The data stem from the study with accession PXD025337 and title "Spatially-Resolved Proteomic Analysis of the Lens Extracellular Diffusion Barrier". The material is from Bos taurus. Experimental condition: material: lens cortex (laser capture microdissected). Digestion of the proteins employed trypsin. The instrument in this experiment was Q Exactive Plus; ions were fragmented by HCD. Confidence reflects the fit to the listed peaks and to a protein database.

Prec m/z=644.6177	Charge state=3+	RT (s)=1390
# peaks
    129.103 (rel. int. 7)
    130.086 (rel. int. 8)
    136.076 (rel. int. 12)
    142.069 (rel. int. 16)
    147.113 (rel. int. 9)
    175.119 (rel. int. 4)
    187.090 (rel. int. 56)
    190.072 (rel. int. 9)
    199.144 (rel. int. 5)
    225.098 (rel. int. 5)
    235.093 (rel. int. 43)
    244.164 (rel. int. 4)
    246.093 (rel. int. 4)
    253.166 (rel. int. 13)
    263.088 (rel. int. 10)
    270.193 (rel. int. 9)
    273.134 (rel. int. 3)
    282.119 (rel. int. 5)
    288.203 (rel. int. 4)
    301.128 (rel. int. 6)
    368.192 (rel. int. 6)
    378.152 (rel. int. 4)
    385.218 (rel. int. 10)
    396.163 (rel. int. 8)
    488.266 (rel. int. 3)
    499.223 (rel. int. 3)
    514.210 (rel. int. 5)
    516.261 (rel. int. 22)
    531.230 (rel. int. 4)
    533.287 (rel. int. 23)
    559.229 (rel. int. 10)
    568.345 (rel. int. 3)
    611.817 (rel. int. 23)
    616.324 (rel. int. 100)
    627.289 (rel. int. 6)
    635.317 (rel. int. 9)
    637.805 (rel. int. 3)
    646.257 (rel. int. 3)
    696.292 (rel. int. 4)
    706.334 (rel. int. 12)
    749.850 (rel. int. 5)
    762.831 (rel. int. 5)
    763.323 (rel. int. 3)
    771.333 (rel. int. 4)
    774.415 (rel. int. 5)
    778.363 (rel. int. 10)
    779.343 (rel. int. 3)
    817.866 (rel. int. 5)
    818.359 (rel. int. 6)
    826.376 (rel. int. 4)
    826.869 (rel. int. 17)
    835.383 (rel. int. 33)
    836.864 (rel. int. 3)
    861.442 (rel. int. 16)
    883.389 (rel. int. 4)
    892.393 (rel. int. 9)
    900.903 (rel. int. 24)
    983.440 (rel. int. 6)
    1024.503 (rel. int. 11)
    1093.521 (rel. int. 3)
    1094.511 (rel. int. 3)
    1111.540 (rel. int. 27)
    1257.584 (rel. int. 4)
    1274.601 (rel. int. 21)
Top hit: MMNGSHYSYSENRVEK - very strong
PTMs: none
Backbone bonds with an ion: 11 of 15
Protein match: Parkinson disease protein 7 homolog (PARK7, Q5E946)
Position in protein: 133-148
Neutral mass: 1930.831 Da
Stretches of unproven order: E11-E15
Annotated peaks: 129.103 -> y(1)-H2O, 130.086 -> y(1)-NH3, 136.076 -> immonium Y, 147.113 -> y(1), 235.093 -> a(2), 263.088 -> b(2), 282.119 -> internal GSH, 385.218 -> internal RVE, 396.163 -> internal NGSH, 637.805 -> y(10) 2+, 706.334 -> y(11) 2+, 749.850 -> y(12) 2+, 774.415 -> y(6), 778.363 -> y(13) 2+, 826.376 -> y(14)-H2O 2+, 826.869 -> y(14)-NH3 2+, 835.383 -> y(14) 2+, 861.442 -> y(7), 892.393 -> y(15)-NH3 2+, 900.903 -> y(15) 2+, 1024.503 -> y(8), 1093.521 -> y(9)-H2O, 1094.511 -> y(9)-NH3, 1111.540 -> y(9), 1257.584 -> y(10)-NH3, 1274.601 -> y(10)